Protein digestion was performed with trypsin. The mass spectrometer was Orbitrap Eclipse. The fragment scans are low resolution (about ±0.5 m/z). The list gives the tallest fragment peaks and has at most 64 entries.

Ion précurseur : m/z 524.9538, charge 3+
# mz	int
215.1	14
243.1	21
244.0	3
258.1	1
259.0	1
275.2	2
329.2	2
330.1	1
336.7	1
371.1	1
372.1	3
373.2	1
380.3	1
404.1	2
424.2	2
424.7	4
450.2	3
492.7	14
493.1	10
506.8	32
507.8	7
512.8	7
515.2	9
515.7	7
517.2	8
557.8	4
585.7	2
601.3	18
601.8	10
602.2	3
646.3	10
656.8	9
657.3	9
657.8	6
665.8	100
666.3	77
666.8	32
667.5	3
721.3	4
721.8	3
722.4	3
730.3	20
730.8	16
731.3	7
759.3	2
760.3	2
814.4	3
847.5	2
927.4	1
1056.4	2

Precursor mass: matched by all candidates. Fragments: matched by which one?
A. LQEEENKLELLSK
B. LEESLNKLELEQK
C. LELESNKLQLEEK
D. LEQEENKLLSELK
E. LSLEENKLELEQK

Answer B: LEESLNKLELEQK.

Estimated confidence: near certain
Matched peaks: y11++ = 665.8 | b2 = 243.1 | y12++ = 730.3 | y10++ = 601.3 | y8-NH3++ or y8-H2O++ = 492.7 | a2 = 215.1 | y5 = 646.3 | y11-H2O++ = 656.8 | y4 = 517.2 | y9++ = 557.8 | b7 = 814.4 | b3 = 372.1 | y3 = 404.1 | y6 = 759.3 | b3 13C = 373.2